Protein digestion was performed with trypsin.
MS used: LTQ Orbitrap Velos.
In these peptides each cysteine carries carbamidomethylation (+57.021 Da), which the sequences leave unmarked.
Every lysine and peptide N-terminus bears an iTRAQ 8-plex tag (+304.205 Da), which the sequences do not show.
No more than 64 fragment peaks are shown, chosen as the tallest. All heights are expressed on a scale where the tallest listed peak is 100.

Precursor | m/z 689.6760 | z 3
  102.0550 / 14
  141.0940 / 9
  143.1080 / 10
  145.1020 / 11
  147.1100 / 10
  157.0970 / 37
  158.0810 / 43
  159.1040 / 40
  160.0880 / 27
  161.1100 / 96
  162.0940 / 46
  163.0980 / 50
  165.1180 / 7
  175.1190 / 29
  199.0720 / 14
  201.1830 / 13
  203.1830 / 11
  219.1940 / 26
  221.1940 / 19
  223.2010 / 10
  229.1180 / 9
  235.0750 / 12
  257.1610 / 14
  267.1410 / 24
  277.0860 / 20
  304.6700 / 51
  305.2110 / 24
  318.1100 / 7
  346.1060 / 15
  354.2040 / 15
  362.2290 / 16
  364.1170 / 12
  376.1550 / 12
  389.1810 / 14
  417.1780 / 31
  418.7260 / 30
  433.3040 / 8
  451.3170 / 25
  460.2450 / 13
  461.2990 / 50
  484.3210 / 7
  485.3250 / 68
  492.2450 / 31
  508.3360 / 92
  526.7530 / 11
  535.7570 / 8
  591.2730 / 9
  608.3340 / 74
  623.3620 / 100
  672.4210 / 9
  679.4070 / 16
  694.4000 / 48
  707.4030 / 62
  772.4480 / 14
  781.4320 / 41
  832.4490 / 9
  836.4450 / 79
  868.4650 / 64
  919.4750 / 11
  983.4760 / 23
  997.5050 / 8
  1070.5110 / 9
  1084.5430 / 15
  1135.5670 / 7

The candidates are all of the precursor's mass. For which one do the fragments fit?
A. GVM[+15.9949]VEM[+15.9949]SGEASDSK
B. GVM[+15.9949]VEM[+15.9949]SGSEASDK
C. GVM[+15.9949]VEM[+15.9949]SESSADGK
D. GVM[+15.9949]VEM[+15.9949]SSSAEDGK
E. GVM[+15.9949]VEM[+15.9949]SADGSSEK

Best fit: C

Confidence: confident
What each peak is: immonium E 102.06; int VE 229.12; int M[+15.9949]S 235.08; int EM[+15.9949] 277.09; tag ion 305.21; int EM[+15.9949]S-H2O 346.11; b1+ 362.23; int EM[+15.9949]S 364.12; a2+ 433.30; y1+ 451.32; b2+ 461.30; y2+ 508.34; b3+ 608.33; y3+ 623.36; a4+ 679.41; y4+ 694.40; b4+ 707.40; b5-CH4SO+ 772.45; y5+ 781.43; b5+ 836.45; y6+ 868.47; b6-CH4SO+ 919.48; b6+ 983.48; y7+ 997.51; b7+ 1070.51; y8+ 1084.54